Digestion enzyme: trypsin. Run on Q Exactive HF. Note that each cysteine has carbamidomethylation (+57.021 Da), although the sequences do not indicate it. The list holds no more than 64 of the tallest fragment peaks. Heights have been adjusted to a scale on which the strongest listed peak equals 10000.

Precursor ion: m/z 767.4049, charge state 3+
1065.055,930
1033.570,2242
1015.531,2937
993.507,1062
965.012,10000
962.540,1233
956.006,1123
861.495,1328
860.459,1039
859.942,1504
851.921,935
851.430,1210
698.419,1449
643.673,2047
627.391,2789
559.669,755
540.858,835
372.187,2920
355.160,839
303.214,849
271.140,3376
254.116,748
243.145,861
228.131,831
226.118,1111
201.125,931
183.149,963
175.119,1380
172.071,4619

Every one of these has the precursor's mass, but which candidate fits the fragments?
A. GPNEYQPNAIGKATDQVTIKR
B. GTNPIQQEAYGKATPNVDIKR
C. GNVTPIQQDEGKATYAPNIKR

The answer is C, GNVTPIQQDEGKATYAPNIKR. b and y ions that find a matching peak: 2 for A, 2 for B and 12 for C.

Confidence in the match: high
Annotation: 172.07 b2; 175.12 y1; 201.13 int VT; 243.15 a3; 254.12 b3-NH3; 271.14 b3; 303.21 y2; 355.16 b4-NH3; 372.19 b4; 627.39 y5; 851.43 y15-NH3++; 859.94 y15++; 861.50 y7; 956.01 y17-H2O++; 962.54 y8; 965.01 y17++; 1015.53 y18++; 1033.57 y9